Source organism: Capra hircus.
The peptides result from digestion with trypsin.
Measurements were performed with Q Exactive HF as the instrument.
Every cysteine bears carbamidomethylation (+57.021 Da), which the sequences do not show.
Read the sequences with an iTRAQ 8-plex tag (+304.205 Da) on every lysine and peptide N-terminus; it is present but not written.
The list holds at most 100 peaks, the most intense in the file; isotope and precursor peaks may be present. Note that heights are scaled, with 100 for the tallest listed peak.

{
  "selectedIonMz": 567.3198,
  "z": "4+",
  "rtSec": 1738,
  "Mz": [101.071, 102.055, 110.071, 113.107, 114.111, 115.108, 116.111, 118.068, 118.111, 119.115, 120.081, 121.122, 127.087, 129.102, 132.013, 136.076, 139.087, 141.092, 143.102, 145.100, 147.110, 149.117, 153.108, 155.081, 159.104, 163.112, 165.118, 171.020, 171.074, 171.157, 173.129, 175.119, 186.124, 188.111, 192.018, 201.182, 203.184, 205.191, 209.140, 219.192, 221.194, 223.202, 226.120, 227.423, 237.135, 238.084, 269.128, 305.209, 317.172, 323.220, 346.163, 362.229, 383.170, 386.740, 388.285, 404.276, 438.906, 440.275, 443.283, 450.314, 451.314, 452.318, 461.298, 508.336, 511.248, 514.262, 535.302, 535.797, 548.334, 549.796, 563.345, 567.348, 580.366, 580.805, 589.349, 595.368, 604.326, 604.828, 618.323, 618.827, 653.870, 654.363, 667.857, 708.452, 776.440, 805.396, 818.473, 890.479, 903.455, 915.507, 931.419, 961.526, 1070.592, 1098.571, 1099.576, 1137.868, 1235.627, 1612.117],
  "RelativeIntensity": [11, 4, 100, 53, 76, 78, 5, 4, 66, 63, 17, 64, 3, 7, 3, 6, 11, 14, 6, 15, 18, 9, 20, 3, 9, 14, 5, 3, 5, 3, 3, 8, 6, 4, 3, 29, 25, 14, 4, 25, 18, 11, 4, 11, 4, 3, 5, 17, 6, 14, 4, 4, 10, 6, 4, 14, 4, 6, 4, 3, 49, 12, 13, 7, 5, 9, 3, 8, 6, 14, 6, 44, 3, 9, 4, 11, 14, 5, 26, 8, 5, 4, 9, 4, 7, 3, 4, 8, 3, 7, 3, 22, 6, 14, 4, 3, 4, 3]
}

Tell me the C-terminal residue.
Lysine (K)

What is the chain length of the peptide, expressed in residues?
It has 17 residues.

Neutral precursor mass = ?
2265.250 Da, i.e. (m/z − 1.00728) × 4.

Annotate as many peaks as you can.
451.314 → y1
404.276 → b1
461.298 → b2
548.334 → b3
776.440 → b5
890.479 → b6
961.526 → b7
1098.571 → b8
549.796 → b8++
1235.627 → b9
618.323 → b9++
667.857 → b10++
818.473 → y6-NH3
915.507 → y7-NH3
443.283 → b2-H2O
110.071 → immonium H
305.209 → cleaved tag
113.107 → tag reporter
114.111 → tag reporter
115.108 → tag reporter
116.111 → tag reporter
118.111 → tag reporter
119.115 → tag reporter
121.122 → tag reporter
452.318 → y1 isotope
618.827 → b9++ isotope
1099.576 → b8 isotope

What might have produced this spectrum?
VGSLDNAHHVPGGGNVK
ID confidence: 99%
Not ruled out: none found